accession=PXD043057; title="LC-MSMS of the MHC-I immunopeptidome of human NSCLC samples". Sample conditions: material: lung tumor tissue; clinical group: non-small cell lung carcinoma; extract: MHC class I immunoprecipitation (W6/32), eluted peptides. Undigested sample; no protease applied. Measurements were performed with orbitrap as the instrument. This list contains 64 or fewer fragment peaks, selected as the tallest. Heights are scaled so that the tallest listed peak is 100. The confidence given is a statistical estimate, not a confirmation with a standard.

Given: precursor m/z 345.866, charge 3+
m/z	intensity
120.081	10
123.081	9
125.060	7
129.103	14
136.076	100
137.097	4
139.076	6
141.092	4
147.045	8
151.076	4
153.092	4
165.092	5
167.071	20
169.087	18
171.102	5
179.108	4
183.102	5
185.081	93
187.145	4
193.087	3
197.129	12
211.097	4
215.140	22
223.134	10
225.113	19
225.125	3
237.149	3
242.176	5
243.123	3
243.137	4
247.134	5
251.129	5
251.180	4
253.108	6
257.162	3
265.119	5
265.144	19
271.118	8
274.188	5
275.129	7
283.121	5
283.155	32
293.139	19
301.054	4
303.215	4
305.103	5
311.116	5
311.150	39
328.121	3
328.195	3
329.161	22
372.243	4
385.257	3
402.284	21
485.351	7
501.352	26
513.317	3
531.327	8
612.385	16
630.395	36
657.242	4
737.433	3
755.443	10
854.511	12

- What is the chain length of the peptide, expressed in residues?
  Peptide length = 8 residues.

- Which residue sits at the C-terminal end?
  Valine, V.

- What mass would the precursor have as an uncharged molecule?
  The calculation (m/z − 1.00728) × 3 returns 1034.576 Da.

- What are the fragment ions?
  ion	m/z
Y immonium	136.076
y_4^2+	251.180
y_2-NH3	257.162
a_2	265.119
y_2	274.188
y_6^2+	372.243
y_3-NH3	385.257
y_3	402.284
y_4	501.352
int(EVKR)	513.317
y_5-H2O	612.385
y_5	630.395
y_7-H2O	854.511

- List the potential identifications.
  YELEVKRV
ID confidence: 0.99
Runners-up: none

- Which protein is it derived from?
  Fibronectin type III domain-containing protein 3B (FNDC3B, Q53EP0), residues 265 to 272.